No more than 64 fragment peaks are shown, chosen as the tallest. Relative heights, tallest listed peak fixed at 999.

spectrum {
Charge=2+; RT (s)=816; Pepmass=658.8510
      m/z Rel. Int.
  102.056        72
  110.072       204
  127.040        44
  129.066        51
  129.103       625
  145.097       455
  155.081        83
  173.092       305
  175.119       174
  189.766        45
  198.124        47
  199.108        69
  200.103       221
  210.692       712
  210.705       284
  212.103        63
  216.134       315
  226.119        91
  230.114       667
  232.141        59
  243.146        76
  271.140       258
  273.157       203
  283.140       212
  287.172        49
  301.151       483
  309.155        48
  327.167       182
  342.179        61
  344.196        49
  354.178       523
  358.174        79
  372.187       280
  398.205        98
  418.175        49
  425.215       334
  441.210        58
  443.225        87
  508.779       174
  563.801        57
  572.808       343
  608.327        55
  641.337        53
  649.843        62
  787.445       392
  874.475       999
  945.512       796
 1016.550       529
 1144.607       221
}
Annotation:
y_1 175.119
y_2 232.141
y_8 787.445
y_9 874.475
y_10 945.512
y_11 1016.550
y_11++ 508.779
y_13 1144.607
y_13++ 572.808
y_14++ 608.327
b_2 173.092
b_3 230.114
b_4 301.151
b_5 372.187
b_6 443.225
y_13-H2O++ 563.801
b_2-H2O 155.081
b_3-H2O 212.103
b_4-H2O 283.140
b_5-H2O 354.178
b_6-H2O 425.215
a_2 145.097
a_4 273.157
a_5 344.196
p-H2O++ 649.843
internal-AG 129.066
internal-SK-H2O 198.124
internal-PT 199.108
internal-AGA 200.103
internal-SK 216.134
internal-AGAA 271.140
internal-ASK 287.172
Proposed peptide: TAGAAASKPTSAAGR (near certain)
Molecular formula: C53H93N19O20
Calculated monoisotopic mass: 1315.6844 Da
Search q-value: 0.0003
Precursor neutral mass: 1315.687 Da
Stretches of unproven order: K8-A13

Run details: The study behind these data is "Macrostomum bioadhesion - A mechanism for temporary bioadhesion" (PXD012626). The origin of the sample is Macrostomum lignano. Recorded for this sample: strain: DV1; material: tail tissue; extract: deglycosylated. The digesting enzyme was trypsin. Note that the data were acquired on Q Exactive with HCD fragmentation.